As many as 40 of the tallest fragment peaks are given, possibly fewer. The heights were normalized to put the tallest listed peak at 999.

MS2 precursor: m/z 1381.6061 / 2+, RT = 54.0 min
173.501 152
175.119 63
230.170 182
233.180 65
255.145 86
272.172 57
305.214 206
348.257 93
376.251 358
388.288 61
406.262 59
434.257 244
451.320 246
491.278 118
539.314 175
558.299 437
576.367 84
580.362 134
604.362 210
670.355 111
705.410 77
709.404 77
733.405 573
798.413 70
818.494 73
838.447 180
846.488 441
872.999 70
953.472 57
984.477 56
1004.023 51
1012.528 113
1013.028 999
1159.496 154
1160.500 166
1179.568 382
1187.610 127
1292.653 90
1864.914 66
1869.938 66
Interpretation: [TMTpro]-AYMQGEVEFEDGENGEDGAASPR
Estimated confidence: very likely
Chemical formula: C109[13C]7H173N29[15N]2O45S
Theoretical neutral mass: 2761.2098 Da
Precursor error: -4.4 ppm
Share of listed intensity explained: 29%
Source protein: Inositol 1,4,5-trisphosphate-gated calcium channel ITPR1 (Itpr1, P29994)
Taxon: Rattus norvegicus
Peak annotations: [(175.119, "y1"), (272.172, "y2"), (558.299, "y6"), (1159.496, "y12"), (376.251, "b1"), (539.314, "b2"), (670.355, "b3"), (798.413, "b4"), (984.477, "b6"), (255.145, "y2-NH3"), (348.257, "a1"), (305.214, "whole tag"), (1160.500, "y12 iso1")]

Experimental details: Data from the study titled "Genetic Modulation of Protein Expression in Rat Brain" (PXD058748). Taxonomy: Rattus norvegicus. The sample: material: whole brain. Digest: trypsin. Instrument: Orbitrap Fusion; fragmentation: HCD.